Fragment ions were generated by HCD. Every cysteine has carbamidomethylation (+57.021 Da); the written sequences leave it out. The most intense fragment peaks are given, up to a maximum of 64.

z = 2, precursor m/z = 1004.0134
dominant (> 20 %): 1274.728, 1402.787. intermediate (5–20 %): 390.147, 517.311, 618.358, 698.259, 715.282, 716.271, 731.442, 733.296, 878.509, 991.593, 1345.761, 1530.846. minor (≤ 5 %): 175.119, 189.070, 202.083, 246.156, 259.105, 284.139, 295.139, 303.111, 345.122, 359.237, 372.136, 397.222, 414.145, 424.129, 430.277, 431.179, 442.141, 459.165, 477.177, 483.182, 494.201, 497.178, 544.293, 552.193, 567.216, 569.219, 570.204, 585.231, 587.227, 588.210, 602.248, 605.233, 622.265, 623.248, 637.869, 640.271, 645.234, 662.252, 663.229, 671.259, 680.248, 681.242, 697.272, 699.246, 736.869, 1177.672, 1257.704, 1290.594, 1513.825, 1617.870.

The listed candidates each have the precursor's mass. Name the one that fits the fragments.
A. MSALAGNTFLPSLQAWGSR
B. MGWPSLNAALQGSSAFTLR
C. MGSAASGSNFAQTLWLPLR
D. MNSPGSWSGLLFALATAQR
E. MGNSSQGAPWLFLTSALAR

Answer: E
Matching b and y ions: 1 for A, 2 for B, 2 for C, 1 for D and 23 for E.

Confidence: 0.99
Peak identities:
m/z 1274.728: y11
m/z 1402.787: y13
m/z 878.509: y8
m/z 716.271: b8-17
m/z 731.442: y7
m/z 991.593: y9
m/z 618.358: y6
m/z 1345.761: y12
m/z 517.311: y5
m/z 715.282: b8-18
m/z 733.296: b8
m/z 1530.846: y14
m/z 390.147: b4
m/z 303.111: b3
m/z 1177.672: y10
m/z 605.233: b6
m/z 175.119: y1
m/z 430.277: y4
m/z 588.210: b6-17
m/z 246.156: y2
m/z 1617.870: y15
m/z 587.227: b6-18
m/z 459.165: b5-18
m/z 359.237: y3
m/z 259.105: GNS internal
m/z 202.083: NS internal
m/z 284.139: PW internal
m/z 477.177: b5
m/z 372.136: b4-18
m/z 637.869: y11(2+)
m/z 1513.825: y14-17
m/z 397.222: PWL internal
m/z 645.234: b7-17
m/z 544.293: PWLF internal
m/z 662.252: b7
m/z 189.070: b2
m/z 1257.704: y11-17